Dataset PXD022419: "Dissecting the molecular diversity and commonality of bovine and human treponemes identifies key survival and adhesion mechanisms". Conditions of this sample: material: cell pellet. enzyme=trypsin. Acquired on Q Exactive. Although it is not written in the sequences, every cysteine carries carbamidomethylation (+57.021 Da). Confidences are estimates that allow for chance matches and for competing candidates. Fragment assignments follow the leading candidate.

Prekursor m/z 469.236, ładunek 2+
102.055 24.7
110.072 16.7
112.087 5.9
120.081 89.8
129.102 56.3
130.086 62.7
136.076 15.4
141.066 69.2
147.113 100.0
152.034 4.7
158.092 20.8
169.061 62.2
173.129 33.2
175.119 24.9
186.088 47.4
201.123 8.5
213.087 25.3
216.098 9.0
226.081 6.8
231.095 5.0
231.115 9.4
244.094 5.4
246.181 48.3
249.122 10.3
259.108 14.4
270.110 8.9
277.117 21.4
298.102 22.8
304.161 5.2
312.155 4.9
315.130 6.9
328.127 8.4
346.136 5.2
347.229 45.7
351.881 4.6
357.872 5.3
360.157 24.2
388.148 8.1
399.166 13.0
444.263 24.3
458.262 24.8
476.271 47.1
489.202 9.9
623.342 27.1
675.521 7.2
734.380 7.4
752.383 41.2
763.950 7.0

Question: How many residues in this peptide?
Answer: A total of 8 residues.

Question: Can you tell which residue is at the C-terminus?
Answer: Lysine, written K.

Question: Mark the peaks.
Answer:
immonium E: 102.055
immonium F: 120.081
y1-H2O: 129.102
y1-NH3: 130.086
y1: 147.113
a2: 158.092
b2-NH3: 169.061
TV-CO internal: 173.129
b2: 186.088
TV internal: 201.123
NE-CO internal: 216.098
NE-H2O internal: 226.081
NE internal: 244.094
y2: 246.181
EF-CO internal: 249.122
EF-H2O internal: 259.108
EF internal: 277.117
b3-NH3: 298.102
b3: 315.130
y3: 347.229
y4-H2O: 458.262
y4: 476.271
y5: 623.342
y6: 752.383

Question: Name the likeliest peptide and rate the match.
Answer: ANEFETVK
Assignment confidence: 99%

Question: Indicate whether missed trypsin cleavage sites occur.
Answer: None.

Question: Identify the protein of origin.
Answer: Acyl carrier protein (acpP, A0A0B7GWF3, Treponema phagedenis), residues 60 to 67; it is shared, with other genes numbering 1.